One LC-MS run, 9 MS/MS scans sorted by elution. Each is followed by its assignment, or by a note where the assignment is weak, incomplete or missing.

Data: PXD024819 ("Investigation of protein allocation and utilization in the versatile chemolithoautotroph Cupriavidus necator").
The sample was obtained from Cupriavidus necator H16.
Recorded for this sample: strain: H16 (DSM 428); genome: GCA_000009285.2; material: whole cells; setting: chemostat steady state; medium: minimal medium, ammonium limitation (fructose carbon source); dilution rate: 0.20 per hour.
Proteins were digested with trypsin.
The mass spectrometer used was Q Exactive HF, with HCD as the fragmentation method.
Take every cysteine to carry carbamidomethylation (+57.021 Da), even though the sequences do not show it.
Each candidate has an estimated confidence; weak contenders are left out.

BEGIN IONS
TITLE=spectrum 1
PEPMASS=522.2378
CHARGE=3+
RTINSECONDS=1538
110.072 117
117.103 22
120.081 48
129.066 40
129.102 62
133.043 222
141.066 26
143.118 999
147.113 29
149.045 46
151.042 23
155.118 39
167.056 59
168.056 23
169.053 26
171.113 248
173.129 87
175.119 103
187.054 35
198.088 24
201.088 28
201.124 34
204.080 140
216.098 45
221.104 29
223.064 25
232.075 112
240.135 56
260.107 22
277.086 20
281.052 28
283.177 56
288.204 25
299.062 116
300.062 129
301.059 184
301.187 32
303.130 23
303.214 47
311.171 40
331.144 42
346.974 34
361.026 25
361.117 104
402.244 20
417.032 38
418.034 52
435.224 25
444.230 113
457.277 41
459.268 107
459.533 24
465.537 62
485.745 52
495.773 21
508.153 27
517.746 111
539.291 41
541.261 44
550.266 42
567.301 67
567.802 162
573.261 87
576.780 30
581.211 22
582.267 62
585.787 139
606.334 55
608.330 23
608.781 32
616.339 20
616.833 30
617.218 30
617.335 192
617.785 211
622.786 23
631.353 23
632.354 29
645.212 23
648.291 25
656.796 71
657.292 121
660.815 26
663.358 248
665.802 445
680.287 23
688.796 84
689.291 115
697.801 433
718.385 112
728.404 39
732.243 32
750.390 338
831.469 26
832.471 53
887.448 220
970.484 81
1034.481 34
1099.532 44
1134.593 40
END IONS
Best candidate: AVCAEM(+15.99)HSGFGNLR (99%)
Mass error: -0.4 ppm; Order taken from the database: A1-V2
Peak identities: {"110.072": "immonium H", "120.081": "immonium F", "133.043": "immonium C(cam)", "143.118": "a2", "171.113": "b2", "175.119": "y1", "201.088": "internal AE", "204.080": "internal CA-CO", "232.075": "internal CA", "260.107": "internal VC", "277.086": "internal EM(+15.99)", "288.204": "y2", "331.144": "b3", "361.117": "internal CAE", "402.244": "y3", "435.224": "y8-H2O++", "444.230": "y8++", "459.268": "y4", "465.537": "y12+++", "485.745": "y9-CH4SO++", "508.153": "internal CAEM(+15.99)", "517.746": "y9++", "550.266": "y10-CH4SO++", "573.261": "y10-H2O++", "582.267": "y10++", "585.787": "y11-CH4SO++", "606.334": "y5", "608.781": "y11-H2O++", "617.785": "y11++", "663.358": "y6", "665.802": "y12-CH4SO++", "688.796": "y12-H2O++", "689.291": "y12-NH3++", "697.801": "y12++", "750.390": "y7", "887.448": "y8", "970.484": "y9-CH4SO", "1034.481": "y9", "1099.532": "y10-CH4SO"}

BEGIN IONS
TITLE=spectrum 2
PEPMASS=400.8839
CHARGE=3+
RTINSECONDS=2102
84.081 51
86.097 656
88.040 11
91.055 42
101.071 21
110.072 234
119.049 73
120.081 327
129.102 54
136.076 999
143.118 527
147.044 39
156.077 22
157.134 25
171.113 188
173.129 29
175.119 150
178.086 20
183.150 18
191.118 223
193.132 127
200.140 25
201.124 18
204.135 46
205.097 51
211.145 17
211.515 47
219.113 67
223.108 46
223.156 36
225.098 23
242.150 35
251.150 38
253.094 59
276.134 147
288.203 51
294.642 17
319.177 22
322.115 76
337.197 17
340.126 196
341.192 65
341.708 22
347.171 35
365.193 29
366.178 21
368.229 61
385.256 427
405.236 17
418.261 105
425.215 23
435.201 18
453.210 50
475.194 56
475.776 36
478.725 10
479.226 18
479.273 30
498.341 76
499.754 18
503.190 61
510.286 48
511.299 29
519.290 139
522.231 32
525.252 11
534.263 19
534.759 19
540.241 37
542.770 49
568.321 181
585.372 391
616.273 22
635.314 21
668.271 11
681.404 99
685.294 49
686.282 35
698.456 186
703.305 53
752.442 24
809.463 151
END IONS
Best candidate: YSDHISLPIR (99%)
Mass error: -0.0 ppm; Order taken from the database: none
Peak identities: {"86.097": "immonium L/I", "88.040": "immonium D", "110.072": "immonium H", "136.076": "immonium Y", "173.129": "internal IS-CO", "175.119": "y1", "183.150": "internal LP-CO", "193.132": "y3++", "201.124": "internal IS", "211.145": "internal LP", "223.108": "a2", "223.156": "internal HI-CO", "225.098": "internal DH-CO", "251.150": "internal HI", "253.094": "internal DH", "288.203": "y2", "322.115": "internal SDH-H2O", "340.126": "internal SDH", "366.178": "internal DHI", "368.229": "y3-NH3", "385.256": "y3", "418.261": "y7++", "453.210": "internal SDHI", "475.194": "a4", "475.776": "y8++", "498.341": "y4", "503.190": "b4", "510.286": "y9-H2O++", "519.290": "y9++", "585.372": "y5", "616.273": "b5", "685.294": "b6-H2O", "698.456": "y6", "703.305": "b6"}
Likely also present: AVAFGALGGLHGK, 3+, precursor 399.90. Ions: b2 171.113, y2 204.135, b3 242.150, y3 341.192, y5 511.299, y6 568.321, y7 681.404, y8 752.442, y9 809.463

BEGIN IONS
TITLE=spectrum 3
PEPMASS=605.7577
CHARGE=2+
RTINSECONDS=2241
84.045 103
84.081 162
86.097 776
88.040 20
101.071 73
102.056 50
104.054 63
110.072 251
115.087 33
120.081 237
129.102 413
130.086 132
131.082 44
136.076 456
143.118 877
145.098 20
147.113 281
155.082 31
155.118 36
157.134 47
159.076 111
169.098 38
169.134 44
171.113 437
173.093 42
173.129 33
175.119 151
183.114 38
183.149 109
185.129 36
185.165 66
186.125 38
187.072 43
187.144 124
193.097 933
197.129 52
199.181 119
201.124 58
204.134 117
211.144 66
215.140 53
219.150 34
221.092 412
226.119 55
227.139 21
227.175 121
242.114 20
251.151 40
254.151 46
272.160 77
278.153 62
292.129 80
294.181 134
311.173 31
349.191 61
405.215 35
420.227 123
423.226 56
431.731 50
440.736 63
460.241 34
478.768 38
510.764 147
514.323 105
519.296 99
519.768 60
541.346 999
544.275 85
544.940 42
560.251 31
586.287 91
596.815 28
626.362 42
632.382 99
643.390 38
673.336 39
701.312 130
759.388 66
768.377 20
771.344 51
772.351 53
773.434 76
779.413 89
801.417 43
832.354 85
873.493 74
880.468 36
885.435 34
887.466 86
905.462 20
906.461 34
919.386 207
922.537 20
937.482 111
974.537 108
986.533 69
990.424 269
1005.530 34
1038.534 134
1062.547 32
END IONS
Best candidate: GYASMDYEFK (99%)
Mass error: -0.3 ppm; Order taken from the database: G1-Y2
Peak identities: {"84.045": "immonium E-H2O", "84.081": "immonium K-NH3", "88.040": "immonium D", "102.056": "immonium E", "104.054": "immonium M", "120.081": "immonium F", "129.102": "y1-H2O", "130.086": "y1-NH3", "136.076": "immonium Y", "147.113": "y1", "193.097": "a2", "221.092": "b2", "292.129": "b3", "294.181": "y2", "405.215": "y3-H2O", "423.226": "y3", "586.287": "y4", "701.312": "y5", "832.354": "y6", "919.386": "y7", "990.424": "y8"}

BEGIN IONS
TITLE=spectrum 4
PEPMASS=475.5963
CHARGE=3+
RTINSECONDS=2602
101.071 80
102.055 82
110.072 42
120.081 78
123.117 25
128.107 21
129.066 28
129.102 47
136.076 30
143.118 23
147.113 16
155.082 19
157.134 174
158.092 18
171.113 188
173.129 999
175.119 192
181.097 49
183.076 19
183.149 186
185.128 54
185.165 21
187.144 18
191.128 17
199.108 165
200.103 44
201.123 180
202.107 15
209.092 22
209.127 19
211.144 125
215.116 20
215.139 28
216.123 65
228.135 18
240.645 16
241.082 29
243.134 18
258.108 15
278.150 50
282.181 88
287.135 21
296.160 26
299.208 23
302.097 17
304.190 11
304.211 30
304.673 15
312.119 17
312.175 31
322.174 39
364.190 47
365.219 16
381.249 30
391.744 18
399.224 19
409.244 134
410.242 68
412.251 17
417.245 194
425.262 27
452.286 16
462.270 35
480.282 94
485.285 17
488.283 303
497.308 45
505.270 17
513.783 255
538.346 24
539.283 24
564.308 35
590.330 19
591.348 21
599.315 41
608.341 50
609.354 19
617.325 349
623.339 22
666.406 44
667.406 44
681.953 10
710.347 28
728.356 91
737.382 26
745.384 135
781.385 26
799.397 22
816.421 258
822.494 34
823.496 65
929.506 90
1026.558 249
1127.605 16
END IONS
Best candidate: SLPTPLAQEALER (99%)
Mass error: -0.0 ppm; Order taken from the database: S1-L2, L11-E12
Peak identities: {"101.071": "immonium Q", "102.055": "immonium E", "157.134": "internal LA-CO", "158.092": "y1-NH3", "171.113": "internal PT-CO", "173.129": "a2", "175.119": "y1", "181.097": "internal PT-H2O", "183.149": "internal LP-CO", "185.128": "internal LA", "199.108": "internal PT", "200.103": "internal AQ", "201.123": "b2", "209.127": "y3++", "211.144": "internal LP", "215.139": "internal LE-CO", "243.134": "internal LE", "258.108": "internal QE", "278.150": "internal PTP-H2O", "282.181": "internal PLA", "287.135": "y2-NH3", "296.160": "internal PTP", "364.190": "y6-H2O++", "399.224": "b4", "409.244": "internal LPTP", "410.242": "internal PLAQ", "417.245": "y3", "480.282": "internal PTPLA", "488.283": "y4", "505.270": "y9-NH3++", "513.783": "y9++", "539.283": "internal PLAQE", "564.308": "y10++", "591.348": "b6-H2O", "599.315": "y5-H2O", "608.341": "internal PTPLAQ", "617.325": "y5", "728.356": "y6-NH3", "745.384": "y6", "799.397": "y7-NH3", "816.421": "y7", "929.506": "y8", "1026.558": "y9", "1127.605": "y10"}

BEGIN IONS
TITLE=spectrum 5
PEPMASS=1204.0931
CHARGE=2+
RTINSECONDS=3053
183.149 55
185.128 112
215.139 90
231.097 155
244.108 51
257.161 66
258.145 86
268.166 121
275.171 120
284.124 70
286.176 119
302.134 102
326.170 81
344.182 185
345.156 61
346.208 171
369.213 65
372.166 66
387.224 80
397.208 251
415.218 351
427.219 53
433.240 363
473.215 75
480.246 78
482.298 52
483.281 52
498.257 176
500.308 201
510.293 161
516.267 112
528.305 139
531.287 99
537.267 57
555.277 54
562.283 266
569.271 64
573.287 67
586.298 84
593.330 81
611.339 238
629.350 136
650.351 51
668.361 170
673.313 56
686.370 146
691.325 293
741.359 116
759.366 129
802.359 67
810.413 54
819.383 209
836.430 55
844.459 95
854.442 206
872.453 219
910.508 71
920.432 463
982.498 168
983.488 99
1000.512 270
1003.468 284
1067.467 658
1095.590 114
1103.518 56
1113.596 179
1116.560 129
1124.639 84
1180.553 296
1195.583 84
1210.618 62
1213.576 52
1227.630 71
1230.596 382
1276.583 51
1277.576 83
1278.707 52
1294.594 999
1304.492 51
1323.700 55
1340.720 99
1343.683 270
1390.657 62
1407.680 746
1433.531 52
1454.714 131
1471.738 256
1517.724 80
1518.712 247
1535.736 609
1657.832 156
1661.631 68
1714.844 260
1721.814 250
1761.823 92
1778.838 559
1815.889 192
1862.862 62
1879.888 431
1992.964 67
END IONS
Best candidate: LATELTGWQINIM(+15.99)TQEESAQK (99%)
Mass error: -0.8 ppm; Order taken from the database: L1-A2, Q20-K21
Peak identities: {"185.128": "b2", "215.139": "internal LT", "231.097": "internal TE", "244.108": "internal GW", "257.161": "y2-H2O", "258.145": "y2-NH3", "268.166": "b3-H2O", "275.171": "y2", "284.124": "internal ATE-H2O", "286.176": "b3", "302.134": "internal ATE", "326.170": "internal TEL-H2O", "344.182": "internal TEL", "345.156": "internal TGW", "346.208": "y3", "372.166": "internal GWQ", "387.224": "a4", "397.208": "b4-H2O", "415.218": "b4", "433.240": "y4", "473.215": "internal TGWQ", "500.308": "a5", "510.293": "b5-H2O", "528.305": "b5", "562.283": "y5", "611.339": "b6-H2O", "629.350": "b6", "668.361": "b7-H2O", "673.313": "y6-H2O", "686.370": "b7", "691.325": "y6", "759.366": "y13-H2O++", "802.359": "y7-NH3", "819.383": "y7", "844.459": "a8", "854.442": "b8-H2O", "872.453": "b8", "920.432": "y8", "982.498": "b9-H2O", "983.488": "b9-NH3", "1000.512": "b9", "1003.468": "y9-CH4SO", "1067.467": "y9", "1095.590": "b10-H2O", "1103.518": "y19-NH3++", "1113.596": "b10", "1116.560": "y10-CH4SO", "1180.553": "y10", "1195.583": "parent-NH3++", "1210.618": "b11-NH3", "1227.630": "b11", "1230.596": "y11-CH4SO", "1276.583": "y11-H2O", "1277.576": "y11-NH3", "1294.594": "y11", "1323.700": "b12-NH3", "1340.720": "b12", "1343.683": "y12-CH4SO", "1390.657": "y12-NH3", "1407.680": "y12", "1471.738": "y13-CH4SO", "1517.724": "y13-H2O", "1518.712": "y13-NH3", "1535.736": "y13", "1714.844": "y15-CH4SO", "1721.814": "y14", "1761.823": "y15-NH3", "1778.838": "y15", "1815.889": "y16-CH4SO", "1862.862": "y16-NH3", "1879.888": "y16", "1992.964": "y17"}

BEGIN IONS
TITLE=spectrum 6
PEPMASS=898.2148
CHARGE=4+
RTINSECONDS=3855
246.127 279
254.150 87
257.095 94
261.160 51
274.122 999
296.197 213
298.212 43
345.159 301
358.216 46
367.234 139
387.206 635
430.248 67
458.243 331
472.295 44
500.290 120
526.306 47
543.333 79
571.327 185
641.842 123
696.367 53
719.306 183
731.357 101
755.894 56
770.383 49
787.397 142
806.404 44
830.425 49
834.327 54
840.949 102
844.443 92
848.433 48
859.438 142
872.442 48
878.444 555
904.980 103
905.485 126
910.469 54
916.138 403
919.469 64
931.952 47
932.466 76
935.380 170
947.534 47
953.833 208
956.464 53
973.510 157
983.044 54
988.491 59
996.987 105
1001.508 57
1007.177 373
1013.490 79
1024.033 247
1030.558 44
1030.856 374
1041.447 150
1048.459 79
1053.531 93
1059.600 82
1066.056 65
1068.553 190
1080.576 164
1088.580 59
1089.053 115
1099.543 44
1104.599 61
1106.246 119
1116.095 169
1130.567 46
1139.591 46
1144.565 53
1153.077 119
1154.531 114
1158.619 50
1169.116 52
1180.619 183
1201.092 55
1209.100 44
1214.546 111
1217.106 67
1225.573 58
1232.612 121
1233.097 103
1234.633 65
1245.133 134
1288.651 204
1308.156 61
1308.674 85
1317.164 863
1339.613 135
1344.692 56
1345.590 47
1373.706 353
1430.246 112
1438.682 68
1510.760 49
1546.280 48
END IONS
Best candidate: LCILACLIGSEEALTHQAVIDRLPEPGETIDR (99%)
Mass error: +0.6 ppm; Order taken from the database: L1-C2, A18-V19, I20-D21, R22-L23, P24-E25, P26-R32
Peak identities: {"246.127": "a2", "274.122": "b2", "298.212": "internal ILA", "345.159": "internal LAC", "387.206": "b3", "458.243": "internal CILA", "472.295": "a4", "500.290": "b4", "543.333": "a5", "571.327": "b5", "641.842": "y11++", "731.357": "b6", "755.894": "y13++", "787.397": "y7", "830.425": "y22+++", "840.949": "y15++", "844.443": "b7", "859.438": "y23+++", "878.444": "y24+++", "904.980": "y16++", "905.485": "y16++ iso1", "916.138": "y25+++", "953.833": "y26+++", "973.510": "y17++", "1007.177": "y27+++", "1013.490": "y9", "1024.033": "y18++", "1030.856": "y28+++", "1068.553": "y29+++", "1080.576": "y19++", "1106.246": "y30+++", "1116.095": "y20++", "1180.619": "y21++", "1245.133": "y22++", "1288.651": "y23++", "1308.156": "y24-H2O++", "1317.164": "y24++", "1373.706": "y25++", "1430.246": "y26++"}

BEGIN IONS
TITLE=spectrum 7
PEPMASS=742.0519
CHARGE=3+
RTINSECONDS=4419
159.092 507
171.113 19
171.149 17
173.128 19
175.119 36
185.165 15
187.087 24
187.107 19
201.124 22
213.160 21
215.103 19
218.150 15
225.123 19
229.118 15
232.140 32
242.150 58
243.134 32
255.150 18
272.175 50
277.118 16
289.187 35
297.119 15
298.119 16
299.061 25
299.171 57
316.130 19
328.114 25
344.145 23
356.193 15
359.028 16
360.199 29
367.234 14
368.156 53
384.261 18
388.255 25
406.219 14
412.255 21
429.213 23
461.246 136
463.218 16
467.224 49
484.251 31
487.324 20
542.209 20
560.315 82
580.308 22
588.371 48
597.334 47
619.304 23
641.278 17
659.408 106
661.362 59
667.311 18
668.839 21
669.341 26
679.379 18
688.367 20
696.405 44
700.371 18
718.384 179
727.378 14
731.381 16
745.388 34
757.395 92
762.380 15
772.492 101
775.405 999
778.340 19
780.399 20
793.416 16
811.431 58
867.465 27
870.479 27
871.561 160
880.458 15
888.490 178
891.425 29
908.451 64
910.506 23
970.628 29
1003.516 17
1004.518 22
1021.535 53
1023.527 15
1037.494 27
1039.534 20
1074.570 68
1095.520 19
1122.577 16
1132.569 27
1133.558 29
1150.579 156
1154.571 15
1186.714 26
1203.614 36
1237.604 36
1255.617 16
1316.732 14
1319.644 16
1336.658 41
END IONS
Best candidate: LQGLFEGYLEWLGGTVTQGR (99%)
Mass error: +0.7 ppm; Order taken from the database: L1-Q2, F5-E6
Peak identities: {"159.092": "immonium W", "171.113": "internal GL", "173.128": "internal TV-CO", "175.119": "y1", "201.124": "internal TV", "225.123": "b2-NH3", "232.140": "y2", "242.150": "b2", "243.134": "internal LE", "277.118": "internal FE", "298.119": "internal EW-H2O", "299.171": "b3", "316.130": "internal EW", "360.199": "y3", "384.261": "a4", "412.255": "b4", "429.213": "internal LEW", "461.246": "y4", "463.218": "internal EGYL", "560.315": "y5", "661.362": "y6", "688.367": "b6", "700.371": "y7-H2O", "718.384": "y7", "727.378": "b7-H2O", "731.381": "y13-H2O++", "745.388": "b7", "757.395": "y8-H2O", "775.405": "y8", "870.479": "y9-H2O", "880.458": "a8", "888.490": "y9", "891.425": "b8-NH3", "908.451": "b8", "1003.516": "b9-H2O", "1004.518": "b9-NH3", "1021.535": "b9", "1074.570": "y10", "1122.577": "a10", "1132.569": "b10-H2O", "1133.558": "b10-NH3", "1150.579": "b10", "1203.614": "y11", "1336.658": "b11"}

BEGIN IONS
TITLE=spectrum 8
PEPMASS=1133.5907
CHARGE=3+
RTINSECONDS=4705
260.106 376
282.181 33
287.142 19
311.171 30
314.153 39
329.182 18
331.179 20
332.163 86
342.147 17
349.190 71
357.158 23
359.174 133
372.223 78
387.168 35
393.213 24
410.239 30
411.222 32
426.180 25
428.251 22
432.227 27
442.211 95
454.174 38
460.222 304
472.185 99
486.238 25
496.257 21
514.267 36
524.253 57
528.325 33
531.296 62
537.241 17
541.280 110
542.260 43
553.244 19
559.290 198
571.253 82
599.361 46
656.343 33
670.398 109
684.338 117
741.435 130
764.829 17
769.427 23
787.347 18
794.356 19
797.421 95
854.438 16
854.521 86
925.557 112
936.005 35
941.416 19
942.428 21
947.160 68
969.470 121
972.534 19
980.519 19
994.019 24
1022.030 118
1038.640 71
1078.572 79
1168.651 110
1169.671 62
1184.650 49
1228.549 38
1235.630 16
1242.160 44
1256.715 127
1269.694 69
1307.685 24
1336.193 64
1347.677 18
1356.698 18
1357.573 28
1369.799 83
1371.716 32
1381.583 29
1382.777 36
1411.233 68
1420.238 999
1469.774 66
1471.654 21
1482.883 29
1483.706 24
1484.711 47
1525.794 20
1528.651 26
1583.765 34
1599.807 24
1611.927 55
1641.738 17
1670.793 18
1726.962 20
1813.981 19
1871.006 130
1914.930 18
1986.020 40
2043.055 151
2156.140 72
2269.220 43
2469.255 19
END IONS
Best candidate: SVMQVPAGM(+15.99)DVLLGNGSDEIISMLALAAARPGAK (50%) or SVM(+15.99)QVPAGMDVLLGNGSDEIISMLALAAARPGAK (35%)
Localization is not certain.
Peak identities for the first candidate: {"372.223": "y4", "528.325": "y5", "599.361": "y6", "670.398": "y7", "741.435": "y8", "854.521": "y9", "925.557": "y10", "936.005": "y19++", "1038.640": "y11", "1169.671": "y12", "1256.715": "y13", "1369.799": "y14", "1482.883": "y15", "1611.927": "y16", "1726.962": "y17", "1813.981": "y18", "1871.006": "y19"}
Likely also present: DLTHGEAQLDDGEFIETFITPVGQVIDWVR, 3+, precursor 1134.23. Ions: y10 1168.651, y11 1269.694, b13 1381.583, y12 1382.777, b14 1528.651, b15 1641.738

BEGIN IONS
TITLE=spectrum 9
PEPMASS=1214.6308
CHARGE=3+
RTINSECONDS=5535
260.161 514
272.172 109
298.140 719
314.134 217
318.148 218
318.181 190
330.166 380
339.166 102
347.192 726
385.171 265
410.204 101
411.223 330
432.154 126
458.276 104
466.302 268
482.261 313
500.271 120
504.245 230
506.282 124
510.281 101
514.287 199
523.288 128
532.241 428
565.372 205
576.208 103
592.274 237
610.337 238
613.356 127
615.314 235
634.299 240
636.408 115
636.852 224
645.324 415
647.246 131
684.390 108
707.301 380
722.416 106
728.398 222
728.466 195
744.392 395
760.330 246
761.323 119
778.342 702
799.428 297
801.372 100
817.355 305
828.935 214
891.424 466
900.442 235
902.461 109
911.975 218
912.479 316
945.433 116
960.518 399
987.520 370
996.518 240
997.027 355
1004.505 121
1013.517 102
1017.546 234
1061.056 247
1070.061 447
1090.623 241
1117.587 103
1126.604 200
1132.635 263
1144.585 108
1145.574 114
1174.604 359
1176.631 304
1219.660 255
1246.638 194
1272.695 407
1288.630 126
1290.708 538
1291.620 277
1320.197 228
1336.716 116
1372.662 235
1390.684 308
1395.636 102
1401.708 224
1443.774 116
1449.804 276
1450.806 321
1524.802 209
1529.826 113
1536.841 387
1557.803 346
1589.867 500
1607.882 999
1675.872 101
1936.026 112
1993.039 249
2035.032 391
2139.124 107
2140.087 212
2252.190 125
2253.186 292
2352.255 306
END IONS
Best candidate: FGLPAEIASTVLHLSAPESAFIVGTEIIADGGMSQL (99%)
Mass error: +0.2 ppm; Order taken from the database: F1-L3, P4-E6, S9-T10, V11-H13, P17-A20, G24-E26, G31-M33, Q35-L36
Peak identities: {"260.161": "y2", "298.140": "internal PAE", "314.134": "internal PES", "318.181": "b3", "330.166": "y3-NH3", "347.192": "y3", "385.171": "internal SAPE", "411.223": "internal LPAE", "482.261": "internal PAEIA", "532.241": "internal PESAF", "592.274": "y6", "615.314": "b6", "645.324": "internal PESAFI", "707.301": "y7", "728.398": "b7", "760.330": "y8-H2O", "761.323": "y8-NH3", "778.342": "y8", "799.428": "b8", "891.424": "y9", "987.520": "b10", "996.518": "b20++", "997.027": "b20++ iso1", "1004.505": "y10", "1061.056": "b21-H2O++", "1070.061": "b21++", "1117.587": "b22-H2O++", "1126.604": "b22++", "1291.620": "y13", "1336.716": "b13", "1372.662": "y14-H2O", "1390.684": "y14", "1449.804": "b14", "1450.806": "b14 iso1", "1536.841": "b15", "1589.867": "b16-H2O", "1607.882": "b16", "2035.032": "y20", "2139.124": "b21", "2252.190": "b22", "2253.186": "b22 iso1"}